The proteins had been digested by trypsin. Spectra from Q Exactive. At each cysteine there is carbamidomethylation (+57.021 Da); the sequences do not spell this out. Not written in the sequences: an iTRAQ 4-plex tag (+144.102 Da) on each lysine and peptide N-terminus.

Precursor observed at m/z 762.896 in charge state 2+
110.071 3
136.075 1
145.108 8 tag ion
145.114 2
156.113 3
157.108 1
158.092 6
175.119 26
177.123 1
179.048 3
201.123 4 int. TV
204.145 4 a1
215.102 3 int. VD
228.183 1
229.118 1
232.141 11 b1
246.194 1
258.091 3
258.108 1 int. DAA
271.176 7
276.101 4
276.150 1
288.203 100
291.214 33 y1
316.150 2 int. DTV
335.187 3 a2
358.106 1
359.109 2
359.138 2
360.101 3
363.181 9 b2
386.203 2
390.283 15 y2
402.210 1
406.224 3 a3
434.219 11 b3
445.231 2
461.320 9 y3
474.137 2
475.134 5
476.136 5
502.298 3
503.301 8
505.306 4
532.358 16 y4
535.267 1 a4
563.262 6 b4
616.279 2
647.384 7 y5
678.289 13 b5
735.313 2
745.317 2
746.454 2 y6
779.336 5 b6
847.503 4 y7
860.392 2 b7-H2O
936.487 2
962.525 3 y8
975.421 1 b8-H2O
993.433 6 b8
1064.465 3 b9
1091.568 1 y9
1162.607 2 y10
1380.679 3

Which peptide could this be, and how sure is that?
#1 SMAEDTVDAAVK 0.99

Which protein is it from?
Glycerol-3-phosphate dehydrogenase, mitochondrial (Gpd2, Q64521), residues 442 to 453.